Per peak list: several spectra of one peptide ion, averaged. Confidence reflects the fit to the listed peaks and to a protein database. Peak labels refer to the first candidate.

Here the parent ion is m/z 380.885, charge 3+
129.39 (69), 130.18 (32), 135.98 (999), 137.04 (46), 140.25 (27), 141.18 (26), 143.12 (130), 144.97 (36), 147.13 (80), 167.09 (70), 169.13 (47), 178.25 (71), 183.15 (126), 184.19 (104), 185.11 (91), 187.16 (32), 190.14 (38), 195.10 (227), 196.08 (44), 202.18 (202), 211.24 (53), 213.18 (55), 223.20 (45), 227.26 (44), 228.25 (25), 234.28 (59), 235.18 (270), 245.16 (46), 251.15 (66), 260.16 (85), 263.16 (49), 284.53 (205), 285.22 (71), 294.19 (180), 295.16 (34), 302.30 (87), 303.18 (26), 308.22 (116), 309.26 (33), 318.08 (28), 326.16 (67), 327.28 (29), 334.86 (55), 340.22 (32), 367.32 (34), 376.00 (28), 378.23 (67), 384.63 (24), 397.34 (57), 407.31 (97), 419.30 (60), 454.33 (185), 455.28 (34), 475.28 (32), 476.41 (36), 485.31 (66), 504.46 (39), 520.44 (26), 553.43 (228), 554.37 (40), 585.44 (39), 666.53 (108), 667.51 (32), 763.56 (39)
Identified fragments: Y immonium 135.98 | a2 235.18 | y5 553.43 | y4 454.33 | y6 666.53 | y2 260.16 | y1 147.13 | b3 378.23 | y3 397.34 | b2 263.16 | b2-H2O 245.16 | y5 isotope 554.37 | y7 763.56 | y4 isotope 455.28 | y6 isotope 667.51 | b4 475.28
Leading candidate: YVDPLVGHLK, 0.99
Molecular formula: C54H85N13O14
Theoretical neutral mass: 1139.6339 Da
Explained intensity: 43%
Bond coverage: 8 of 9
Order taken from the database: Y1-V2

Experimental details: Sampled organism(s): Zea mays. Method used for fragmentation: HCD. Fragment m/z values are accurate only to about 0.5.